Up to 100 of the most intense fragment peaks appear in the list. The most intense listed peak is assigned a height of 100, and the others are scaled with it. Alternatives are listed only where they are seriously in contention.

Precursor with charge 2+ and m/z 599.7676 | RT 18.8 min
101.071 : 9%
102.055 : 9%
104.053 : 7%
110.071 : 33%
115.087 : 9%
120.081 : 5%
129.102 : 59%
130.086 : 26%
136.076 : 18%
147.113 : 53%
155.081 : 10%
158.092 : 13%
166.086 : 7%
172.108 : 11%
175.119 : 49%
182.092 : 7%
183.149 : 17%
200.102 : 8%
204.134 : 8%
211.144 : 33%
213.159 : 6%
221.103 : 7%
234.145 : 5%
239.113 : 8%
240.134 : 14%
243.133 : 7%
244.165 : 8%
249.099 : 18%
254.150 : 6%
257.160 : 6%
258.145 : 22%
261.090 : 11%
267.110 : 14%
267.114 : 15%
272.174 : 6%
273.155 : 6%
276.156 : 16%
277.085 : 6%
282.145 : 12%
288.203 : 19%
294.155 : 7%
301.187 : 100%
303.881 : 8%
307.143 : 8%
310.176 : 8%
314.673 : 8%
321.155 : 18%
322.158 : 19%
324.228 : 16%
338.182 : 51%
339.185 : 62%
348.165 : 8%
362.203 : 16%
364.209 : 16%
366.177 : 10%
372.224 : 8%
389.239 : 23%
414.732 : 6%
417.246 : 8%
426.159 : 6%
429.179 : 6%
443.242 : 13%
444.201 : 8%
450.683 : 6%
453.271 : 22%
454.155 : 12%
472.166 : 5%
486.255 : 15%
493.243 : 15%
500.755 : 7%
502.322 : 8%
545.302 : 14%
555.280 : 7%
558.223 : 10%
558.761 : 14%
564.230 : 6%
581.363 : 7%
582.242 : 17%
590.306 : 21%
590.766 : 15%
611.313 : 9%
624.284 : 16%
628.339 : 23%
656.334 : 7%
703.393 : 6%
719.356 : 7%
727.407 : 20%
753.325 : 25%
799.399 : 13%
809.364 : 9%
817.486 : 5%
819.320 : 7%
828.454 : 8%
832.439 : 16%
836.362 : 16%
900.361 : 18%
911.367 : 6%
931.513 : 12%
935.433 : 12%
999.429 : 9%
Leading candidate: QAVM[Oxidation]EMMSQK
Conf.: very high
PTMs: oxidation on M4; Precursor error: +1.2 ppm; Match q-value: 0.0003; Protein match: Prefoldin subunit 5 (PFDN5, Q99471); Position in protein: 129-138; Precursor neutral mass: 1197.521 Da
What each peak is: 101.071 -> a1 | 102.055 -> imm E | 104.053 -> imm M | 129.102 -> y1-H2O | 130.086 -> y1-NH3 | 147.113 -> y1 | 172.108 -> a2 | 182.092 -> b2-H2O | 200.102 -> b2 | 257.160 -> y2-H2O | 258.145 -> y2-NH3 | 282.145 -> b3-NH3 | 362.203 -> y3 | 429.179 -> b4-NH3 | 450.683 -> y7 2+ | 493.243 -> y4 | 558.223 -> b5-NH3 | 590.766 -> precursor-H2O 2+ | 624.284 -> y5 | 753.325 -> y6 | 819.320 -> b7-H2O | 836.362 -> y7-CH4SO | 900.361 -> y7 | 935.433 -> y8-CH4SO | 999.429 -> y8

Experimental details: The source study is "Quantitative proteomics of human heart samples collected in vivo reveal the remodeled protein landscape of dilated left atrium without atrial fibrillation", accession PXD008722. Organism of origin: Homo sapiens. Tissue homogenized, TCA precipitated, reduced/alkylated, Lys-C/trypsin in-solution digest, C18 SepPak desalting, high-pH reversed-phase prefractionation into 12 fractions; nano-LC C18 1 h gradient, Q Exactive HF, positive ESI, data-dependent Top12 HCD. Conditions of this sample: material: right atrium biopsy; clinical group: mitral valve regurgitation; fraction: 10. Digestion: trypsin. Ions fragmented via HCD.